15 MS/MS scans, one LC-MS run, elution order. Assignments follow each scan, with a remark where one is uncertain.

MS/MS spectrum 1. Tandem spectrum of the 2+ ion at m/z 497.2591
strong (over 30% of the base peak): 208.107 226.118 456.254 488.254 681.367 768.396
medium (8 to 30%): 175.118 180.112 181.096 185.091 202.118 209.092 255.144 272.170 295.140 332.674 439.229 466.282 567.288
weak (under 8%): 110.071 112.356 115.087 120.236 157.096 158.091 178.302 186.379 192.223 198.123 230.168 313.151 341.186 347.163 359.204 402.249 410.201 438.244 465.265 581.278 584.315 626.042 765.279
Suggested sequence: QPSPQPSPR [0.99]
Bond coverage: 7 of 8; Organism: Mus musculus; Observed mass: 992.504 Da
Matched peaks: 157.096 [internal-PS-CO], 158.091 [y1-NH3], 175.118 [y1], 185.091 [internal-PS], 198.123 [a2], 208.107 [b2-H2O], 209.092 [b2-NH3], 226.118 [b2], 255.144 [y2-NH3], 272.170 [y2], 295.140 [b3-H2O], 313.151 [b3], 332.674 [y6-NH3²⁺], 341.186 [y6²⁺], 359.204 [y3], 410.201 [b4], 438.244 [y4-H2O], 439.229 [y4-NH3], 456.254 [y4], 488.254 [precursor-H2O²⁺], 567.288 [y5-NH3], 584.315 [y5], 681.367 [y6], 768.396 [y7]

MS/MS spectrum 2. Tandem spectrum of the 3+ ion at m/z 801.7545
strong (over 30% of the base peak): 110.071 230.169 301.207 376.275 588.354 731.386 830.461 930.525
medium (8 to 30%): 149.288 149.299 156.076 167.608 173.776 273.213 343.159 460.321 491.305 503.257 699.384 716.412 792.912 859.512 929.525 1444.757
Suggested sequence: (tmt)-AQSTNVVQDSTSTHQPDK(tmt) as its M+2 isotope [0.90]
Bond coverage: 8 of 17; Organism: Mus musculus; Observed mass: 2402.242 Da (M+2 peak)
Matched peaks: 110.071 [imm(H)], 230.169 [cleaved tag], 273.213 [a1], 301.207 [b1], 343.159 [internal-VQD], 376.275 [y1], 491.305 [y2], 588.354 [y3], 699.384 [y4-NH3], 716.412 [y4], 731.386 [b5], 830.461 [b6], 929.525 [b7], 930.525 [b7 iso1]

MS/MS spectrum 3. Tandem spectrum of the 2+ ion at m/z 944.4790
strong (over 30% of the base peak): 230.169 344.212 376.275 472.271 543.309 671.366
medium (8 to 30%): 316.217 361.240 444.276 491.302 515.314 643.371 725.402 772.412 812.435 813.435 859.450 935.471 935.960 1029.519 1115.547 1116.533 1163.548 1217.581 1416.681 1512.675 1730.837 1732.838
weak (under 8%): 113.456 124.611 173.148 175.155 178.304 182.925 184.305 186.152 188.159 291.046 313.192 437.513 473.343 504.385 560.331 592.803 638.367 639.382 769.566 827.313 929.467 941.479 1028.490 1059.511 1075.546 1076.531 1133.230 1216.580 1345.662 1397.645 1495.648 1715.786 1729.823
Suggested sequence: (tmt)-NQAQTSSESSFDK(tmt) as its M+1 isotope [0.99]
Bond coverage: 12 of 12; Organism: Mus musculus; Observed mass: 1886.943 Da (M+1 peak)
Matched peaks: 230.169 [cleaved tag], 316.217 [a1], 344.212 [b1], 376.275 [y1], 444.276 [a2], 472.271 [b2], 491.302 [y2], 515.314 [a3], 543.309 [b3], 638.367 [y3], 643.371 [a4], 671.366 [b4], 725.402 [y4], 772.412 [b5], 812.435 [y5], 813.435 [y5 iso1], 859.450 [b6], 935.471 [precursor-NH3²⁺], 941.479 [y6], 1115.547 [y8], 1216.580 [y9], 1217.581 [y9 iso1]

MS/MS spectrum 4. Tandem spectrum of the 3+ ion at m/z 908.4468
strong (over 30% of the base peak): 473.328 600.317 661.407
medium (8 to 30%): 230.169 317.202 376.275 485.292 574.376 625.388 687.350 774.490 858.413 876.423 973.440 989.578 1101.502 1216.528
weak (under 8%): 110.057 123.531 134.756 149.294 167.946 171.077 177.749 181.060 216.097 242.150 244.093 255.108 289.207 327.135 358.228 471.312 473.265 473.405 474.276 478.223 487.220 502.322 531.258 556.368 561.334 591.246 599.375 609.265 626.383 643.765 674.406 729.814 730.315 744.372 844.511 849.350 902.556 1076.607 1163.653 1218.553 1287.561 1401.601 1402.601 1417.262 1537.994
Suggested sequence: (tmt)-SPADSGNDQDANGTSSSQLSTPK(tmt) as its M+1 isotope [0.98]
Bond coverage: 20 of 22; Observed mass: 2722.319 Da (M+1 peak)
Matched peaks: 216.097 [internal-SQ], 230.169 [cleaved tag], 242.150 [internal-QL], 244.093 [internal-DQ], 289.207 [a1], 317.202 [b1], 376.275 [y1], 473.328 [y2], 485.292 [b3], 556.368 [y3-H2O], 574.376 [y3], 600.317 [b4], 661.407 [y4], 687.350 [b5], 744.372 [b6], 774.490 [y5], 858.413 [b7], 902.556 [y6], 973.440 [b8], 989.578 [y7], 1076.607 [y8], 1101.502 [b9], 1163.653 [y9], 1216.528 [b10], 1287.561 [b11], 1401.601 [b12], 1402.601 [b12 iso1]

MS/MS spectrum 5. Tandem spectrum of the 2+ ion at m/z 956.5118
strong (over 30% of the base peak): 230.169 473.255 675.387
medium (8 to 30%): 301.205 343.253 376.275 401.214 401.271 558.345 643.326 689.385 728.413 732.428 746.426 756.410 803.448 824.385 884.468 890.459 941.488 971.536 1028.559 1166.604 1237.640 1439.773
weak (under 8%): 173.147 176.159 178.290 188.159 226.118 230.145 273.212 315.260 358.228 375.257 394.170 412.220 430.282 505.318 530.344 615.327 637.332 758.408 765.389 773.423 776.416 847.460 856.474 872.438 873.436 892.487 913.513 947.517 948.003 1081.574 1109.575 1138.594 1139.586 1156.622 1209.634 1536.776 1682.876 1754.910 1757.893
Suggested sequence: (tmt)-AGDP(ox)GLQGPAGAP(ox)GEK(tmt) [0.75]
Observed mass: 1911.009 Da
Matched peaks: 226.118 [internal-GPA], 230.169 [cleaved tag], 273.212 [a1], 301.205 [b1], 358.228 [b2], 376.275 [y1], 412.220 [internal-P(ox)GLQ], 473.255 [b3], 505.318 [y2], 615.327 [a5], 643.326 [b5], 675.387 [y4], 728.413 [y5-H2O], 746.426 [y5], 756.410 [b6], 803.448 [y6], 856.474 [y7-H2O], 884.468 [b7], 941.488 [b8], 947.517 [precursor-H2O²⁺], 948.003 [precursor-NH3²⁺], 971.536 [y8], 1028.559 [y9], 1109.575 [b10], 1138.594 [y10-H2O], 1139.586 [y10-NH3], 1156.622 [y10], 1166.604 [b11], 1237.640 [b12], 1439.773 [y13]

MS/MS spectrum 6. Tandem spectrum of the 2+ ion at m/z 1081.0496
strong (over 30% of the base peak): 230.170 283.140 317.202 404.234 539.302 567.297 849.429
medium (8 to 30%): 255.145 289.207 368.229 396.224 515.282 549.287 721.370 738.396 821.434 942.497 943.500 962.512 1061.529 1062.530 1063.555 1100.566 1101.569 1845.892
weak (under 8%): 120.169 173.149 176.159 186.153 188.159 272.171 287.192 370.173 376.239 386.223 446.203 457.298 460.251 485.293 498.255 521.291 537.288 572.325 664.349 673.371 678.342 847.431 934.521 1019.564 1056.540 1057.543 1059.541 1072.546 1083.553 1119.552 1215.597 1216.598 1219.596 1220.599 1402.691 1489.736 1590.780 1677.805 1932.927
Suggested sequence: (tmt)-SPASTSSVN(deam)GTPGSQLSTPR [0.99]
Bond coverage: 10 of 19; Observed mass: 2160.085 Da
Matched peaks: 230.170 [cleaved tag], 255.145 [y2-NH3], 272.171 [y2], 289.207 [a1], 317.202 [b1], 457.298 [a3], 460.251 [y4], 485.293 [b3], 572.325 [b4], 673.371 [b5], 847.431 [b7], 942.497 [y9], 943.500 [y9 iso1], 1061.529 [b9], 1062.530 [b9 iso1], 1072.546 [precursor-NH3²⁺], 1100.566 [y11], 1101.569 [y11 iso1], 1215.597 [y12], 1219.596 [b11], 1220.599 [b11 iso1]

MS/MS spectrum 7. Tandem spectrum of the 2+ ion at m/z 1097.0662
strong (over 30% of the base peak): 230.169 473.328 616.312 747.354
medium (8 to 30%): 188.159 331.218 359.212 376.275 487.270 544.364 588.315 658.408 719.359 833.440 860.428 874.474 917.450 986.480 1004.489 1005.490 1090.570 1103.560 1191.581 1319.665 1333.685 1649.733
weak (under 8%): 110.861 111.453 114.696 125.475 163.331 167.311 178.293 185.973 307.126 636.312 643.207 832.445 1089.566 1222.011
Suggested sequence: (tmt)-EQEMIGSVSQSENAPK(tmt) as its M+1 isotope [0.98]
Bond coverage: 13 of 15; Observed mass: 2192.118 Da (M+1 peak)
Matched peaks: 230.169 [cleaved tag], 331.218 [a1], 359.212 [b1], 376.275 [y1], 473.328 [y2], 487.270 [b2], 544.364 [y3], 588.315 [a3], 616.312 [b3], 658.408 [y4], 719.359 [a4], 747.354 [b4], 832.445 [a5], 860.428 [b5], 874.474 [y6], 917.450 [b6], 986.480 [b7-H2O], 1004.489 [b7], 1005.490 [b7 iso1], 1089.566 [y8], 1090.570 [y8 iso1], 1103.560 [b8]

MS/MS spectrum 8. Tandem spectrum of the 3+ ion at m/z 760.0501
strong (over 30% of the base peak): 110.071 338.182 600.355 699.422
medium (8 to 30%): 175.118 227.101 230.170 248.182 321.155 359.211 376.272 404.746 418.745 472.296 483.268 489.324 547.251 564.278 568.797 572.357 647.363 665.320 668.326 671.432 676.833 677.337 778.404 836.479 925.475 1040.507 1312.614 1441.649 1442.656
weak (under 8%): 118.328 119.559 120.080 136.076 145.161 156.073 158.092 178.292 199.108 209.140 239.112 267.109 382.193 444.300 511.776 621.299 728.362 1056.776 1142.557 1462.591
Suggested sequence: (tmt)-ELQVHEGNTDFLTPEYR as its M+1 isotope [0.99]
Bond coverage: 15 of 16; Organism: Mus musculus; Observed mass: 2277.128 Da (M+1 peak)
Matched peaks: 110.071 [imm(H)], 120.080 [imm(F)], 136.076 [imm(Y)], 158.092 [y1-NH3], 175.118 [y1], 199.108 [internal-TP], 227.101 [internal-PE], 230.170 [cleaved tag], 239.112 [internal-HE-CO], 267.109 [internal-HE], 321.155 [y2-NH3], 338.182 [y2], 359.211 [b1], 418.745 [b5²⁺], 444.300 [a2], 472.296 [b2], 483.268 [b6²⁺], 511.776 [b7²⁺], 547.251 [y4-NH3], 564.278 [y4], 568.797 [b8²⁺], 572.357 [a3], 600.355 [b3], 665.320 [y5], 668.326 [b10-NH3²⁺], 671.432 [a4], 676.833 [b10²⁺], 677.337 [b10²⁺ iso1], 699.422 [b4], 778.404 [y6], 836.479 [b5], 925.475 [y7], 1040.507 [y8], 1312.614 [y11], 1441.649 [y12], 1442.656 [y12 iso1]

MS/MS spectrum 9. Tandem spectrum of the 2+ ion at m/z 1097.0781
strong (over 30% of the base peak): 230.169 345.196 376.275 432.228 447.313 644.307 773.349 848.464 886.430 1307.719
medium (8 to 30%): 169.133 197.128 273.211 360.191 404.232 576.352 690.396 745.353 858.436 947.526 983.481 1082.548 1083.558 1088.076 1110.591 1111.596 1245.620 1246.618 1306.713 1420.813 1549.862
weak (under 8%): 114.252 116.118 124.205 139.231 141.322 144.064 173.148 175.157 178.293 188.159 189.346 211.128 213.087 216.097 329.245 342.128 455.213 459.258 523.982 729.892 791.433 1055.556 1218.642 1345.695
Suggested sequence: (tmt)-DSPDELPVYVGTNEAK(tmt) as its M+1 isotope [0.99]
Bond coverage: 14 of 15; Organism: Mus musculus; Observed mass: 2192.142 Da (M+1 peak)
Matched peaks: 169.133 [internal-PV-CO], 197.128 [internal-PV], 213.087 [internal-PD], 216.097 [internal-TN], 230.169 [cleaved tag], 342.128 [internal-PDE], 345.196 [b1], 360.191 [internal-PVY], 376.275 [y1], 404.232 [a2], 432.228 [b2], 447.313 [y2], 455.213 [internal-PDEL], 459.258 [internal-PVYV], 576.352 [y3], 644.307 [b4], 690.396 [y4], 745.353 [a5], 773.349 [b5], 791.433 [y5], 848.464 [y6], 858.436 [a6], 886.430 [b6], 947.526 [y7], 983.481 [b7], 1082.548 [b8], 1083.558 [b8 iso1], 1110.591 [y8], 1111.596 [y8 iso1], 1245.620 [b9], 1246.618 [b9 iso1], 1306.713 [y10], 1307.719 [y10 iso1]

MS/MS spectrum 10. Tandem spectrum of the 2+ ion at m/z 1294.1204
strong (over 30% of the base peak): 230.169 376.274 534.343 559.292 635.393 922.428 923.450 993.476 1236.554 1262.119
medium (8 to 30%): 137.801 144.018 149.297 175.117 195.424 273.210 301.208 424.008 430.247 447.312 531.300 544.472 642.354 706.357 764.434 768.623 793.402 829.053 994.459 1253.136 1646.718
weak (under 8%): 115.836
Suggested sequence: (tmt)-AEEFSEAQDM(ox)YYLETSAK(tmt) as its M+1 isotope [0.99]
Bond coverage: 13 of 17; Observed mass: 2586.226 Da (M+1 peak)
Matched peaks: 230.169 [cleaved tag], 273.210 [a1], 301.208 [b1], 376.274 [y1], 430.247 [b2], 447.312 [y2], 531.300 [a3], 534.343 [y3], 559.292 [b3], 635.393 [y4], 706.357 [b4], 764.434 [y5], 793.402 [b5], 922.428 [b6], 993.476 [b7], 1236.554 [b9]

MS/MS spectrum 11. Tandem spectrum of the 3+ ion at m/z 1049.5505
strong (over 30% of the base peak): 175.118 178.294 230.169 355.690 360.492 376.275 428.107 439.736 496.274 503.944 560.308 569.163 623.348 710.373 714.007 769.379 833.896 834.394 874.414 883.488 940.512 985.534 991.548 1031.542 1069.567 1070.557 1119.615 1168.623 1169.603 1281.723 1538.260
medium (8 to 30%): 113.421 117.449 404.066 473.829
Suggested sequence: (tmt)-QHQSPALQSTDDEVVLVEGPVLPQSSR as its M+1 isotope [0.99]
Bond coverage: 13 of 26; Organism: Mus musculus; Observed mass: 3145.630 Da (M+1 peak)
Matched peaks: 175.118 [y1], 230.169 [cleaved tag], 355.690 [b4²⁺], 439.736 [b6²⁺], 496.274 [b7²⁺], 560.308 [b8²⁺], 623.348 [b3], 710.373 [b4], 769.379 [b12²⁺], 833.896 [b13²⁺], 834.394 [b13²⁺ iso1], 874.414 [b14-H2O²⁺], 883.488 [y8], 940.512 [y9], 991.548 [b7], 1069.567 [y10], 1119.615 [b8], 1168.623 [y11], 1281.723 [y12]

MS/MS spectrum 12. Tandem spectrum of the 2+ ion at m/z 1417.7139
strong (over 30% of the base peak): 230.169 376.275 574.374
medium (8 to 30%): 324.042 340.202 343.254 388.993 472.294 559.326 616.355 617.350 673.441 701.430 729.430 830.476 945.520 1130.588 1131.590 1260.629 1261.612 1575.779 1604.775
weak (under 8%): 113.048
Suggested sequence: (tmt)-LESGLTNGEEPMDQDLSDVPTK(tmt) as its M+1 isotope [0.85]
Bond coverage: 10 of 21; Organism: Mus musculus; Observed mass: 2833.413 Da (M+1 peak)
Matched peaks: 230.169 [cleaved tag], 343.254 [b1], 376.275 [y1], 472.294 [b2], 559.326 [b3], 574.374 [y3], 616.355 [b4], 673.441 [y4], 729.430 [b5], 830.476 [b6], 1130.588 [b9], 1131.590 [b9 iso1]

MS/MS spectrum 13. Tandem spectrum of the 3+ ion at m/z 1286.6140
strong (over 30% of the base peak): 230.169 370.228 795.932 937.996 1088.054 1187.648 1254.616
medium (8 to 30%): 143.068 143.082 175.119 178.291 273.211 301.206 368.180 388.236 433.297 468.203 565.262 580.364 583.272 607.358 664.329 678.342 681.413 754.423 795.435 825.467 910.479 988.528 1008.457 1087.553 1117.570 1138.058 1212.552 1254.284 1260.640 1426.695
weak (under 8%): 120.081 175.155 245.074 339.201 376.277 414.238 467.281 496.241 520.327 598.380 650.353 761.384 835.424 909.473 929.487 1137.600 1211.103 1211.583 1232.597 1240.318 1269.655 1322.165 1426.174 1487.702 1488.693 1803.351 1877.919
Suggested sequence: (tmt)-AS(ph)PITNDGEDEFVPSDGLDK(tmt)DEYAFSSGK(tmt) [0.99]
Bond coverage: 18 of 28; Organism: Mus musculus; Observed mass: 3856.820 Da
Matched peaks: 120.081 [imm(F)], 230.169 [cleaved tag], 273.211 [a1], 301.206 [b1], 370.228 [b2-H3PO4], 376.277 [y1], 433.297 [y2], 467.281 [b3-H3PO4], 468.203 [b2], 520.327 [y3], 565.262 [b3], 580.364 [b4-H3PO4], 607.358 [y4], 678.342 [b4], 681.413 [b5-H3PO4], 754.423 [y5], 761.384 [b5-H2O], 795.435 [y10²⁺], 795.932 [y10²⁺ iso1], 825.467 [y6], 909.473 [y12²⁺], 910.479 [b7-H3PO4], 929.487 [y13-NH3²⁺], 937.996 [y13²⁺], 988.528 [y7], 1008.457 [b7], 1087.553 [y16²⁺], 1117.570 [y8], 1211.583 [b10-H3PO4], 1232.597 [y9], 1487.702 [b12-H3PO4], 1488.693 [b12-H3PO4 iso1]

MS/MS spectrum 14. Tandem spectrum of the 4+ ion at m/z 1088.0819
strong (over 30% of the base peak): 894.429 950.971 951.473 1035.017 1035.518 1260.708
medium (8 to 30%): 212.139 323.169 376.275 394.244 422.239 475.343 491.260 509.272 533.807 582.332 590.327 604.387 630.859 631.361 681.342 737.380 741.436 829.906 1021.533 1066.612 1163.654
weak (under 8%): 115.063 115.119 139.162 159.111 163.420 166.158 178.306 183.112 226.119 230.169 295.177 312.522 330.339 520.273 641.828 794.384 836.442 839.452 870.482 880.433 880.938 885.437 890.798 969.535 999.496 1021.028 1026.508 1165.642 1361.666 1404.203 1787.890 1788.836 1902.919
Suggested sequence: (tmt)-EEEEEK(tmt)EPEAELPAPPQVSVEVALPPPVEHEVK(tmt) as its M+1 isotope [0.90]
Bond coverage: 15 of 32; Organism: Mus musculus; Observed mass: 4348.298 Da (M+1 peak)
Matched peaks: 226.119 [internal-PQ], 230.169 [cleaved tag], 323.169 [internal-PPQ], 376.275 [y1], 422.239 [internal-PPQV], 475.343 [y2], 491.260 [internal-PAPPQ], 509.272 [internal-PPQVS], 520.273 [internal-PPPVE], 533.807 [y7²⁺], 582.332 [y8²⁺], 590.327 [internal-PAPPQV], 604.387 [y3], 630.859 [y9²⁺], 631.361 [y9²⁺ iso1], 681.342 [b7²⁺], 741.436 [y4], 794.384 [b9²⁺], 829.906 [b10²⁺], 870.482 [y5], 894.429 [b11²⁺], 950.971 [b12²⁺], 951.473 [b12²⁺ iso1], 999.496 [b13²⁺], 1026.508 [b14-NH3²⁺], 1035.017 [b14²⁺], 1035.518 [b14²⁺ iso1], 1066.612 [y7], 1163.654 [y8], 1260.708 [y9], 1361.666 [b7]

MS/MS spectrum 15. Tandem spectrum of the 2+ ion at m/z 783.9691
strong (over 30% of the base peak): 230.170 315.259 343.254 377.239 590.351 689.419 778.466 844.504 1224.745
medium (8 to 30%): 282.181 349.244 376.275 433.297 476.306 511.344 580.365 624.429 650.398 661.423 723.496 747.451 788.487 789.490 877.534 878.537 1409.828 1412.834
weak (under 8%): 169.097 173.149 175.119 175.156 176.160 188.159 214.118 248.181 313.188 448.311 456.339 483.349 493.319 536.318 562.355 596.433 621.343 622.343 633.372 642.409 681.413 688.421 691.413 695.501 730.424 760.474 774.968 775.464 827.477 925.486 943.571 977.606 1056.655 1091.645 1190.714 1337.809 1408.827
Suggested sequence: (tmt)-FVNVVPTFGK(tmt) as its M+1 isotope [0.90]
Bond coverage: 9 of 9; Observed mass: 1565.924 Da (M+1 peak)
Matched peaks: 230.170 [cleaved tag], 313.188 [internal-VNV], 349.244 [a1], 376.275 [y1], 377.239 [b1], 433.297 [y2], 448.311 [a2], 476.306 [b2], 562.355 [a3], 580.365 [y3], 590.351 [b3], 661.423 [a4], 681.413 [y4], 689.419 [b4], 774.968 [precursor-NH3²⁺], 775.464 [precursor-NH3²⁺ iso1], 778.466 [y5], 788.487 [b5], 789.490 [b5 iso1], 877.534 [y6], 878.537 [y6 iso1]

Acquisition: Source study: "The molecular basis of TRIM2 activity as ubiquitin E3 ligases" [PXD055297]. Organisms in this study: Homo sapiens and Mus musculus. The study identifies ubiquitination substrates of the E3 ligase TRIM2 with ubiquitin-specific proximity labelling and TMT proteomics in transfected HEK293-T cells, maps TMEM106B ubiquitination sites and interactors, and profiles the full proteome of wild type versus TRIM2/TRIM3 double knockout mouse stem cell-derived neurons. Conditions of this sample: method: TMT isobaric labelling, high pH reversed-phase fractionation, nanoLC-MS/MS DDA; fraction: fraction 7. Digestion protease: trypsin. Precursor fragmentation: HCD.